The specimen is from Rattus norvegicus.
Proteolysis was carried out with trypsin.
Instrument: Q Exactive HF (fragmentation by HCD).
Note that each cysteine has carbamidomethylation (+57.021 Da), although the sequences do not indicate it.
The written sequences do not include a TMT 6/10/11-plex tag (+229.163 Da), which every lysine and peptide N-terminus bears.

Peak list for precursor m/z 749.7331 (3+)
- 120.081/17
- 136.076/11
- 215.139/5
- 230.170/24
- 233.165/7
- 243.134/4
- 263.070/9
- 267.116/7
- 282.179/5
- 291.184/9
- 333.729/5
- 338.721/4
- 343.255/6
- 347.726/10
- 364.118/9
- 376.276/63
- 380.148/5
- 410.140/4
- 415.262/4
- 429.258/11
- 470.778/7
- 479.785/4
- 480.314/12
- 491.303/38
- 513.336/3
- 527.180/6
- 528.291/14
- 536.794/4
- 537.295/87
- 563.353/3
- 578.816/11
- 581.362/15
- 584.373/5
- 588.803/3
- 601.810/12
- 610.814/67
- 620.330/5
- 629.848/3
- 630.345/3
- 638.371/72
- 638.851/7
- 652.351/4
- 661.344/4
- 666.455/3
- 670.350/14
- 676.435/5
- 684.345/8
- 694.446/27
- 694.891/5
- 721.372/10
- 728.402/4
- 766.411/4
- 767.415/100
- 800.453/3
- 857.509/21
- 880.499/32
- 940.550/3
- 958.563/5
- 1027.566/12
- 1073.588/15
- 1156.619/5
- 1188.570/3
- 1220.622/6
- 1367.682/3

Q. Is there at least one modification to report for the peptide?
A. Yes. To report: oxidation on M8.

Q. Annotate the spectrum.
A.
| m/z | ion |
|---|---|
| 376.276 | y1 |
| 491.303 | y2 |
| 638.371 | y3 |
| 767.415 | y4 |
| 880.499 | y5 |
| 1027.566 | y6 |
| 343.255 | b1 |
| 480.314 | b2 |
| 581.362 | b3 |
| 291.184 | b3^2+ |
| 694.446 | b4 |
| 347.726 | b4^2+ |
| 857.509 | b5 |
| 429.258 | b5^2+ |
| 958.563 | b6 |
| 479.785 | b6^2+ |
| 1073.588 | b7 |
| 537.295 | b7^2+ |
| 1220.622 | b8 |
| 610.814 | b8^2+ |
| 1367.682 | b9 |
| 684.345 | b9^2+ |
| 563.353 | b3-H2O |
| 282.179 | b3-H2O^2+ |
| 676.435 | b4-H2O |
| 338.721 | b4-H2O^2+ |
| 940.550 | b6-H2O |
| 470.778 | b6-H2O^2+ |
| 528.291 | b7-H2O^2+ |
| 1156.619 | b8-CH4SO |
| 601.810 | b8-H2O^2+ |
| 666.455 | a4 |
| 728.402 | parent-CH4SO^3+ |
| 215.139 | internal-TL |
| 243.134 | internal-IE |
| 263.070 | internal-DM(+15.99) |
| 364.118 | internal-TDM(+15.99) |
| 380.148 | internal-YTD |
| 410.140 | internal-DM(+15.99)F |
| 527.180 | internal-YTDM(+15.99) |
| 120.081 | Imm-F |
| 136.076 | Imm-Y |
| 230.170 | intact tag |

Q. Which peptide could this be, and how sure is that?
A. IHTLYTDM(+15.99)FIEFDK
Match confidence: secure

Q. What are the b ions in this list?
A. b1, b2, b3, b4, b5, b6, b7, b8 and b9.

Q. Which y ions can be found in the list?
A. y1, y2, y3, y4, y5 and y6.

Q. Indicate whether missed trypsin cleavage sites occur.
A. No missed cleavages.

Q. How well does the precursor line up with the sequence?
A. Expected m/z 749.7306; deviation +3.4 ppm.